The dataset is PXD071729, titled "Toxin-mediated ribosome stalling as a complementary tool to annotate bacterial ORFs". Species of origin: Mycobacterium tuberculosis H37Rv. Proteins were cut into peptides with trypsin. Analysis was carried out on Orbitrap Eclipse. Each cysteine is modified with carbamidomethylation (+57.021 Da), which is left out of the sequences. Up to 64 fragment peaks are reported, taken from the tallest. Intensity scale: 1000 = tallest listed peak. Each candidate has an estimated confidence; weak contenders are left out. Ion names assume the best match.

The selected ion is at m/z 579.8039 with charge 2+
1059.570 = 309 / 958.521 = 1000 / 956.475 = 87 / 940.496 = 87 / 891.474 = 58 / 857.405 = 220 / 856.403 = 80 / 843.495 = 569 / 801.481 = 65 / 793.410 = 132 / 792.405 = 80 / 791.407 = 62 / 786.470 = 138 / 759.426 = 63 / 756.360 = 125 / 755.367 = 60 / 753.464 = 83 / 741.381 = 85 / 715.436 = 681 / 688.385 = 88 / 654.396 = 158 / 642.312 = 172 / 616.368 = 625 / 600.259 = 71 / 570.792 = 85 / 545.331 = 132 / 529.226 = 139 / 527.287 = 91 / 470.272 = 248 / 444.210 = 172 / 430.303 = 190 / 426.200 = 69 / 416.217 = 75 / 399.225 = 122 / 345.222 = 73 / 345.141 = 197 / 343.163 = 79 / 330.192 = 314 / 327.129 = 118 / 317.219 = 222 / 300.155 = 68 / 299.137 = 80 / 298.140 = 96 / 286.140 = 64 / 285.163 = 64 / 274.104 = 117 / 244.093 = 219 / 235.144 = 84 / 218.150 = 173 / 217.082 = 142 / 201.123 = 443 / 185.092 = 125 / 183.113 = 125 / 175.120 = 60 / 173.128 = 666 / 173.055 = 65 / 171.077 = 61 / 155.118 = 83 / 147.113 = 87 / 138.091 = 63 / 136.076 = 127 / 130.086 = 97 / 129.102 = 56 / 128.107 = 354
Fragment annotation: 147.11 [y1] | 317.22 [y3] | 688.39 [y6] | 801.48 [y7] | 600.26 [b5] | 129.10 [y1-H2O] | 130.09 [y1-NH3] | 570.79 [precursor-H2O 2+]
Peptide candidates:
- NDQLEIEAVK [0.90]
Modified residues: none | Precursor error: +0.4 ppm | Explained intensity: 7% | Bond coverage: 5 of 9 | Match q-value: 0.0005 | Neutral mass: 1157.593 Da | Order taken from the database: N1-Q3, I6-E7, A8-V9
Probable co-eluting peptide: VTDGAVADIVAK (2+), giving 201.12 [b2] | 218.15 [y2] | 430.30 [y4] | 444.21 [b5] | 545.33 [y5] | 616.37 [y6] | 715.44 [y7] | 786.47 [y8] | 843.50 [y9] | 958.52 [y10] | 1059.57 [y11]